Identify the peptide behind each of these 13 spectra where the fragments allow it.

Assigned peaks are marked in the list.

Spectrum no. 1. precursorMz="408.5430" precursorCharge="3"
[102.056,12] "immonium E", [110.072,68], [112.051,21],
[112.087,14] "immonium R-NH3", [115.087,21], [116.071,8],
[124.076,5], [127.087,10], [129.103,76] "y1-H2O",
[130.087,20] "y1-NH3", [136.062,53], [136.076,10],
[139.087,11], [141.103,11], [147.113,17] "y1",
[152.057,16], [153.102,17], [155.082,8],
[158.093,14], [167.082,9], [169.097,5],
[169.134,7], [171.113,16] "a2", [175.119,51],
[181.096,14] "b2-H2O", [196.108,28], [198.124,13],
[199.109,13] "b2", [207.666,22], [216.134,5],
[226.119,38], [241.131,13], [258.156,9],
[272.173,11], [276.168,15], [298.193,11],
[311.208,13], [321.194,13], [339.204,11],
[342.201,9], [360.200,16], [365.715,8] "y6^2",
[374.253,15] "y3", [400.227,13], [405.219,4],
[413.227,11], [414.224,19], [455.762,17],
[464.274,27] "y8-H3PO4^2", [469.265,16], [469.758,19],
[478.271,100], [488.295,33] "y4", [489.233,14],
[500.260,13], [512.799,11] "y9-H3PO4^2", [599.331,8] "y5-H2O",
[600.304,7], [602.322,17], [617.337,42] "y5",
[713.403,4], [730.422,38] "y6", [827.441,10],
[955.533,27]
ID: TPS[Phospho]KLENARK
Chance of being right: 99%
Other candidates: none found
Monoisotopic mass: 1222.6071 Da | Intensity explained: 30% | Neutral mass: 1222.607 Da

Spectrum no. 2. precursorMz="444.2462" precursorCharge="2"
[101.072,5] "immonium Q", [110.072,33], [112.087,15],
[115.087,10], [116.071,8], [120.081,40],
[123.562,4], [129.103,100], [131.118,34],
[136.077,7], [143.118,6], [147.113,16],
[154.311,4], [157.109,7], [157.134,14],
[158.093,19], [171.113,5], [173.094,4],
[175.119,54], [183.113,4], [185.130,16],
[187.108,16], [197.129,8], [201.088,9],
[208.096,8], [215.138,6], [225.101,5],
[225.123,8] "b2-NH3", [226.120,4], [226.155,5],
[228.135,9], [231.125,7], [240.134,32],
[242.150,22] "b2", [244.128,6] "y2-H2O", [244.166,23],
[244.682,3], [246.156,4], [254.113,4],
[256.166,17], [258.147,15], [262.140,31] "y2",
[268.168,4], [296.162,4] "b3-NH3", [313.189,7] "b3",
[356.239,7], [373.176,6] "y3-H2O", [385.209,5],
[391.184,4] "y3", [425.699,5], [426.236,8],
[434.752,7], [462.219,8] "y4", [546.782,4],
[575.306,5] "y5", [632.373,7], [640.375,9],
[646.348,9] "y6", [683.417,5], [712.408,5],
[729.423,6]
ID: LQAIAEKD
Chance of being right: 90%
Other candidates: none found
Monoisotopic mass: 886.4760 Da | Intensity explained: 15% | Neutral mass: 886.478 Da

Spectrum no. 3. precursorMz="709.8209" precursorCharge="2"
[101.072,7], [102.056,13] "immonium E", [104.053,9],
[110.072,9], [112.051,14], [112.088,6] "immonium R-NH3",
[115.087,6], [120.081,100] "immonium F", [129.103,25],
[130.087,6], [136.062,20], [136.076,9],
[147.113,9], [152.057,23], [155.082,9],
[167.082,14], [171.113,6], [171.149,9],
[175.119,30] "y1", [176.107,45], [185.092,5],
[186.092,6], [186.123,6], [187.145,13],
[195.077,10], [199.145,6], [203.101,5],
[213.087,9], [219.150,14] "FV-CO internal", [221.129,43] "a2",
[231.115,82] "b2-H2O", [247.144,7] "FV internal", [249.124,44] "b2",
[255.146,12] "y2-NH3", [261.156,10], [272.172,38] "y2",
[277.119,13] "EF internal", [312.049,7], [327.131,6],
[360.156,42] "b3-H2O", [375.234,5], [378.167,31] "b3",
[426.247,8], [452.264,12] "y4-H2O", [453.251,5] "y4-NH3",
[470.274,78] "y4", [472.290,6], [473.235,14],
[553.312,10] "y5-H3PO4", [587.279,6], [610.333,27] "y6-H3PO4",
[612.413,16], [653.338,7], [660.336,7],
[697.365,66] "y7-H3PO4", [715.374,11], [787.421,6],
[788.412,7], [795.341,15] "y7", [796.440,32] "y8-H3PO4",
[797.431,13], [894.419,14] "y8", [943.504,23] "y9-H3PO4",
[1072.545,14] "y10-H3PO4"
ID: FTEFVSGT[Phospho]PTPR
Chance of being right: 95%
Other candidates: none found
Monoisotopic mass: 1417.6279 Da | Intensity explained: 65% | Neutral mass: 1417.627 Da

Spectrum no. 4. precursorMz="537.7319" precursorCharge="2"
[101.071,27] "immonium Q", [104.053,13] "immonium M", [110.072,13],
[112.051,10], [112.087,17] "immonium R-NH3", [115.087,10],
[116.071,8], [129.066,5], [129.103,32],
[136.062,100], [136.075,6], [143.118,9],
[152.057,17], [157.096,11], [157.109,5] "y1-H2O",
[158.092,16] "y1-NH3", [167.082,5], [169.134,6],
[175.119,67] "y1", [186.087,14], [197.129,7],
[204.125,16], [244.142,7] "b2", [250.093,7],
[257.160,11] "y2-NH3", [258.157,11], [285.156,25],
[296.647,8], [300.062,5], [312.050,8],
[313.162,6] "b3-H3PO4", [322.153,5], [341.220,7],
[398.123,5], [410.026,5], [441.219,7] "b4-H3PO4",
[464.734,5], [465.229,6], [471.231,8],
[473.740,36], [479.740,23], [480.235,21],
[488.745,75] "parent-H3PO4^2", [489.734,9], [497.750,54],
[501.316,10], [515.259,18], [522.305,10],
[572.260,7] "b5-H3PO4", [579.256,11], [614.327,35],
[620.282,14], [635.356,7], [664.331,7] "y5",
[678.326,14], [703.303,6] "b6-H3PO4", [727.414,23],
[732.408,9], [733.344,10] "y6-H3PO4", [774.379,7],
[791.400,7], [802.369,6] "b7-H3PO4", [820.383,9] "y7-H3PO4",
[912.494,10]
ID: RSS[Phospho]QMMVR
Chance of being right: 95%
Other candidates: none found
Monoisotopic mass: 1073.4511 Da | Intensity explained: 30% | Neutral mass: 1073.449 Da

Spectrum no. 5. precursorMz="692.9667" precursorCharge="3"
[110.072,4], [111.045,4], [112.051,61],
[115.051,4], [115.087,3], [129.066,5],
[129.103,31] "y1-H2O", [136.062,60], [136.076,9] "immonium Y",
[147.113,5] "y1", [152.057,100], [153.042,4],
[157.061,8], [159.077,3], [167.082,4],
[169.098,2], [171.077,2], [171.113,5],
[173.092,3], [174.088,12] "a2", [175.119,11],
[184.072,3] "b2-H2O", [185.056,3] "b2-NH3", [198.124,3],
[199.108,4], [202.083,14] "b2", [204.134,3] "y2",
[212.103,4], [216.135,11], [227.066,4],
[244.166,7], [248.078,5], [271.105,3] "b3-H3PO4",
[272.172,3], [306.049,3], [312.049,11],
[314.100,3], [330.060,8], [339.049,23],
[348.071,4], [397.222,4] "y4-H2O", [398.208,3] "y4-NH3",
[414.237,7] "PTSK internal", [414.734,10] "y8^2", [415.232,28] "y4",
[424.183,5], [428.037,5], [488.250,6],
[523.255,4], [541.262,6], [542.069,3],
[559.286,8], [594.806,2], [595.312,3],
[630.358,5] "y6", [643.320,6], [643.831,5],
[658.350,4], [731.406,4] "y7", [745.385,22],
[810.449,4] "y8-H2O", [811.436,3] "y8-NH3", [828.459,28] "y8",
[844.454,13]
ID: NSS[Phospho]STGNSDYGVPTSKPNGK
Chance of being right: 20%
Other candidates: NSSS[Phospho]TGNSDYGVPTSKPNGK (20%); NSSSTGNSDY[Phospho]GVPTSKPNGK (20%); NSSSTGNS[Phospho]DYGVPTSKPNGK (20%)
Neutral mass: 2075.878 Da

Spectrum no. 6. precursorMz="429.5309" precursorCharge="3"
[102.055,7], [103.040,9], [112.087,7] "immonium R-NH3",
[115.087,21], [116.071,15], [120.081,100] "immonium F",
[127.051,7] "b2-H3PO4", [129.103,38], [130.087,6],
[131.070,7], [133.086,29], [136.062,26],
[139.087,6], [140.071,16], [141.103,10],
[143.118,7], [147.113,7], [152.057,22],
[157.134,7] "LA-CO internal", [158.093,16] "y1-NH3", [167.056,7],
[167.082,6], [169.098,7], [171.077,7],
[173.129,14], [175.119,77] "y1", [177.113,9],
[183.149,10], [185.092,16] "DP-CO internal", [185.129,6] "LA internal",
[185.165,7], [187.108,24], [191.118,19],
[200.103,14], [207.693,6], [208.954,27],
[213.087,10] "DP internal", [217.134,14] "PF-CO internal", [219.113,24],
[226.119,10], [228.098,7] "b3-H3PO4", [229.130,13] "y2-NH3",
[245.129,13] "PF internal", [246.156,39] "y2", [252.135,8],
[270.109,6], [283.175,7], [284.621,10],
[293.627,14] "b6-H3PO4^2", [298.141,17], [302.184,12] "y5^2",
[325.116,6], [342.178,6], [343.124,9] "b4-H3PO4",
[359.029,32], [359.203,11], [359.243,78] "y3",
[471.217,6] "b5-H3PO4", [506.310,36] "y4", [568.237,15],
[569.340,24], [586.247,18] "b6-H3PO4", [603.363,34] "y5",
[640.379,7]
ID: GS[Phospho]TDKDPFLAR
Chance of being right: 90%
Other candidates: GST[Phospho]DKDPFLAR (10%)
Monoisotopic mass: 1285.5704 Da | Intensity explained: 49% | Neutral mass: 1285.571 Da

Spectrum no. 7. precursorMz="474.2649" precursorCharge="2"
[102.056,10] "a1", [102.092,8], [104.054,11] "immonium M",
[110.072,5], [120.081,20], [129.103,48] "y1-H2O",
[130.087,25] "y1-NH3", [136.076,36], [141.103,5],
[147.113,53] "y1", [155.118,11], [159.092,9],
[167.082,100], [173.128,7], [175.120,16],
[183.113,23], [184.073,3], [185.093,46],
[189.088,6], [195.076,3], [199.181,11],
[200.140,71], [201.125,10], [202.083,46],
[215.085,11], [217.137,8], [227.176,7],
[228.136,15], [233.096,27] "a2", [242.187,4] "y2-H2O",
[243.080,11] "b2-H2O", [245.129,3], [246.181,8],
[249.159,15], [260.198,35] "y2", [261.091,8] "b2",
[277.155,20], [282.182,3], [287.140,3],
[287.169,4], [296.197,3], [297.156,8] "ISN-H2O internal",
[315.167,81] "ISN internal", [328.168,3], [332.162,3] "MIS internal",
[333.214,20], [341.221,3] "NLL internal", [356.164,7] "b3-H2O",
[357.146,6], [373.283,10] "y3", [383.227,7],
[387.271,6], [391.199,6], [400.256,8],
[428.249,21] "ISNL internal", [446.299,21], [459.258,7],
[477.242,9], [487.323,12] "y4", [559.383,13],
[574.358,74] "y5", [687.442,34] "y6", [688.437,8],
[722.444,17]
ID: EMISNLLK
Chance of being right: 99%
Other candidates: none found
Monoisotopic mass: 946.5158 Da | Intensity explained: 42% | Neutral mass: 946.515 Da

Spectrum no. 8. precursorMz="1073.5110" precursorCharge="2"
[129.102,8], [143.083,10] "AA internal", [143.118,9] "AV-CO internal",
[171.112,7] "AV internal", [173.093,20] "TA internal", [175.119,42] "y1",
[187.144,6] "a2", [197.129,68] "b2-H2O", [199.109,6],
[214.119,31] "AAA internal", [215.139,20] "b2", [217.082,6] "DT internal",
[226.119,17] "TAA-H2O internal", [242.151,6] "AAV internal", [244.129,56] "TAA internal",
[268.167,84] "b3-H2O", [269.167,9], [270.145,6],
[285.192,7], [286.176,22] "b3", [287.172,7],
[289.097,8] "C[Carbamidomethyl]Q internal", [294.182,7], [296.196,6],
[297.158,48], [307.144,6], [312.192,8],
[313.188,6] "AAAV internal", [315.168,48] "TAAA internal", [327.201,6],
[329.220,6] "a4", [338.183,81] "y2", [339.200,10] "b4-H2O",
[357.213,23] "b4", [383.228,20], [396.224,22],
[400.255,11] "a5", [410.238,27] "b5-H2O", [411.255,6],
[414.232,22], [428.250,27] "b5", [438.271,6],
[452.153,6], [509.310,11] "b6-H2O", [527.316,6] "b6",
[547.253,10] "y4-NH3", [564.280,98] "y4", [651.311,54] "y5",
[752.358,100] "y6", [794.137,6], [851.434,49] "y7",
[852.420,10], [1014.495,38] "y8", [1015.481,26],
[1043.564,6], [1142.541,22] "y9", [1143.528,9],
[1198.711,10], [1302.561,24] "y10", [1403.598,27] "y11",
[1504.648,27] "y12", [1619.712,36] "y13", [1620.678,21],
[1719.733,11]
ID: LTAAAVDTTC[Carbamidomethyl]QYVTSPEYR
Chance of being right: 99%
Other candidates: none found
Monoisotopic mass: 2145.0048 Da | Intensity explained: 79% | Neutral mass: 2145.007 Da

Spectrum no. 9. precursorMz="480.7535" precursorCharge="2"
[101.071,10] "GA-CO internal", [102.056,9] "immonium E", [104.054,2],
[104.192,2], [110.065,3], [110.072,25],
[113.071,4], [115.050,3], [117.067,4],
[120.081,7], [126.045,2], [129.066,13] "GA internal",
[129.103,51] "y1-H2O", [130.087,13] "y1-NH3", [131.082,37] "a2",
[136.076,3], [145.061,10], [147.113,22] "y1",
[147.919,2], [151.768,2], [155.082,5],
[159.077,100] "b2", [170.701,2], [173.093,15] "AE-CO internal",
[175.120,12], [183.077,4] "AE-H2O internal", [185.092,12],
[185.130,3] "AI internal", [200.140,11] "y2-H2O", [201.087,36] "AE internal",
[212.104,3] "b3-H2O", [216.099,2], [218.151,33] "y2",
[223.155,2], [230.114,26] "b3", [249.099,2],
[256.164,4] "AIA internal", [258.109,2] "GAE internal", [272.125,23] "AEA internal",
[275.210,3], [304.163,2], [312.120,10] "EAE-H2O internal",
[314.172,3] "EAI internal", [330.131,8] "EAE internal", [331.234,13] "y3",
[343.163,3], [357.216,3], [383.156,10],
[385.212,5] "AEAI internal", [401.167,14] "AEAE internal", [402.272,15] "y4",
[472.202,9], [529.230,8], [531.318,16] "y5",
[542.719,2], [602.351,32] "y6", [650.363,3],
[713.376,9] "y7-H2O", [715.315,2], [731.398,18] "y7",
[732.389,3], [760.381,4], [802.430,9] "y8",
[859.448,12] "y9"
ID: TGAEAEAIAK
Chance of being right: 99%
Other candidates: none found
Monoisotopic mass: 959.4924 Da | Intensity explained: 78% | Neutral mass: 959.492 Da

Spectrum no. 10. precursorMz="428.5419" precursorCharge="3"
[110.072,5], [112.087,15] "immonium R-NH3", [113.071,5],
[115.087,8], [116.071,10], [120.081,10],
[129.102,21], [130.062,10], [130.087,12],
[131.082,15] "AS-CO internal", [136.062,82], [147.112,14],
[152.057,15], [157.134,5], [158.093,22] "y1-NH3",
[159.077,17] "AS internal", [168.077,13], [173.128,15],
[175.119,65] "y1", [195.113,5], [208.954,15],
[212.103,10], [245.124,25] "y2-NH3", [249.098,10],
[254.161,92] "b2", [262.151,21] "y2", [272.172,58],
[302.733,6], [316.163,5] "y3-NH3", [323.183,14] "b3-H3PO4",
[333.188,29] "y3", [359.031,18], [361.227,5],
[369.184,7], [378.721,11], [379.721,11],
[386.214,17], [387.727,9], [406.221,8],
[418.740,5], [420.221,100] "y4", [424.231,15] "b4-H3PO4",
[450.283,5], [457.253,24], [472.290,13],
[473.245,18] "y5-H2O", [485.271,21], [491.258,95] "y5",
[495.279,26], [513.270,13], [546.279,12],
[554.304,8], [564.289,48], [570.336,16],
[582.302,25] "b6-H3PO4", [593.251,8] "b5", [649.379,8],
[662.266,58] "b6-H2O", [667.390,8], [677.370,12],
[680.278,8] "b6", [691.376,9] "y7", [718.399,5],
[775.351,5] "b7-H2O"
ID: RPS[Phospho]TASIASASR
Chance of being right: 80%
Other candidates: RPST[Phospho]ASIASASR (15%)
Neutral mass: 1282.604 Da

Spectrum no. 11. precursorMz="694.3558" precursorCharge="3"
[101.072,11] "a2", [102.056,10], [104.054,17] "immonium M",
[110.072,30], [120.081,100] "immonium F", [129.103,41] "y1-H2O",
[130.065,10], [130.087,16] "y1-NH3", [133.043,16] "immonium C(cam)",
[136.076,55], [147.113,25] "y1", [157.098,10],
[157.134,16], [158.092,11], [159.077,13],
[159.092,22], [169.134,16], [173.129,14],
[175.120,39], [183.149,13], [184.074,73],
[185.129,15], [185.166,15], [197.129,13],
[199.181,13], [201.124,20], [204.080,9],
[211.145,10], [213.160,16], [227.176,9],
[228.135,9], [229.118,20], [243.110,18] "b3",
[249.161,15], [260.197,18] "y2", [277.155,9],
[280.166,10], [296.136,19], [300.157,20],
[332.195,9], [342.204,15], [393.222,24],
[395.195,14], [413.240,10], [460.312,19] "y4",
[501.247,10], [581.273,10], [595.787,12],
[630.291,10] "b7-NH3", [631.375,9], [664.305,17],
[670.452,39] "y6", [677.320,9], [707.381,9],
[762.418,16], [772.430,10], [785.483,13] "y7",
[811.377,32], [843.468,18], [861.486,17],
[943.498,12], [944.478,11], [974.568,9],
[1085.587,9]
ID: AGNFSGLVC[Carbamidomethyl]ASTMDPISILK
Chance of being right: 90%
Other candidates: none found
Monoisotopic mass: 2080.0333 Da | Intensity explained: 29% | Neutral mass: 2080.046 Da

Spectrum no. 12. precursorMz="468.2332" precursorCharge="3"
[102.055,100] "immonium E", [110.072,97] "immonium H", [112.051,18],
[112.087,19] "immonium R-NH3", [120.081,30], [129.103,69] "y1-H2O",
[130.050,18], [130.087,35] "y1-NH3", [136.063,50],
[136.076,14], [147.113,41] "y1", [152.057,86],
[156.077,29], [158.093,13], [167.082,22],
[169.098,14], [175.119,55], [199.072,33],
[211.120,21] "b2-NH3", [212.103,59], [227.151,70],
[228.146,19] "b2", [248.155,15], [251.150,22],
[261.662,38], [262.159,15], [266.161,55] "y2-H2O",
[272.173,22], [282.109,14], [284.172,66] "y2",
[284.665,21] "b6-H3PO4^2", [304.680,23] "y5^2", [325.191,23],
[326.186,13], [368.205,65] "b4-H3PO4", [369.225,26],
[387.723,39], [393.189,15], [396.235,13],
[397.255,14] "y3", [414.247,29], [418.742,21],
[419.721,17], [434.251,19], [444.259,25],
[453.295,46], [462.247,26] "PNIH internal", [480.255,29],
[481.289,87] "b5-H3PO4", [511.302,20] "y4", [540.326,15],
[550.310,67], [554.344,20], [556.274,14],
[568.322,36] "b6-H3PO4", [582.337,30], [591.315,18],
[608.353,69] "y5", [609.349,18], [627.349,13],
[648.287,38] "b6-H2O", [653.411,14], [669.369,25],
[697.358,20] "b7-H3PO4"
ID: ARAS[Phospho]LSEPNIHK
Chance of being right: 98%
Other candidates: none found
Monoisotopic mass: 1401.6766 Da | Intensity explained: 44% | Neutral mass: 1401.678 Da

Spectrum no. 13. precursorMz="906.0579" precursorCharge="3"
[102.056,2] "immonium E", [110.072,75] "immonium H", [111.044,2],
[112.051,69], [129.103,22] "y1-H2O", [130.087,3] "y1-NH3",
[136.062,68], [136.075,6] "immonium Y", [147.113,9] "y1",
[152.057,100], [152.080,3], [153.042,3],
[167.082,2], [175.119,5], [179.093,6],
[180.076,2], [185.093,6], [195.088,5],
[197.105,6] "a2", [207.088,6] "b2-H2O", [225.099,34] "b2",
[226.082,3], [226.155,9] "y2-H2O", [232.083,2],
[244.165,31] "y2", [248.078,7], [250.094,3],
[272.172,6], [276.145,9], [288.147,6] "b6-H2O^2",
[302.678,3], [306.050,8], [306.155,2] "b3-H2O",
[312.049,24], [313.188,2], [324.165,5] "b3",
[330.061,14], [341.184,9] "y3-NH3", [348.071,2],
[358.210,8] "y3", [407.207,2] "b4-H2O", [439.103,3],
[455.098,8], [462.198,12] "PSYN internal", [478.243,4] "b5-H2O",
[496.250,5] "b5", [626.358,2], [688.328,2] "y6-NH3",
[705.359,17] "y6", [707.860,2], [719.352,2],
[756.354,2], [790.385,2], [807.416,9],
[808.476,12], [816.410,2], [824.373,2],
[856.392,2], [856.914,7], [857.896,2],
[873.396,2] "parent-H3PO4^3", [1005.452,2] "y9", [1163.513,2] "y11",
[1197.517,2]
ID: HSVTAPSRTSNGY[Phospho]DSANGEPSYNPK
Chance of being right: 35%
Other candidates: HSVTAPSRTSNGYDS[Phospho]ANGEPSYNPK (20%); HSVTAPS[Phospho]RTSNGYDSANGEPSYNPK (15%); HSVTAPSRTS[Phospho]NGYDSANGEPSYNPK (10%)
Neutral mass: 2715.152 Da

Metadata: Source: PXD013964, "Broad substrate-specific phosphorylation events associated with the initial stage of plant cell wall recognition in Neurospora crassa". The sample derives from Neurospora crassa. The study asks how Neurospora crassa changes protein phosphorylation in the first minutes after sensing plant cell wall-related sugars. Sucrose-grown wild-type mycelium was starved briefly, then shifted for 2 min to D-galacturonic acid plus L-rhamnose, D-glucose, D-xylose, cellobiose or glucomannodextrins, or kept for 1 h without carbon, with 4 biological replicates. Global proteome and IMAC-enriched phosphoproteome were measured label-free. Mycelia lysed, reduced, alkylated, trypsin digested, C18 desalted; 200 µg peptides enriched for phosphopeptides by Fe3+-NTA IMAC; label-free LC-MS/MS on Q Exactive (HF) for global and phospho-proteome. The peptides result from digestion with trypsin.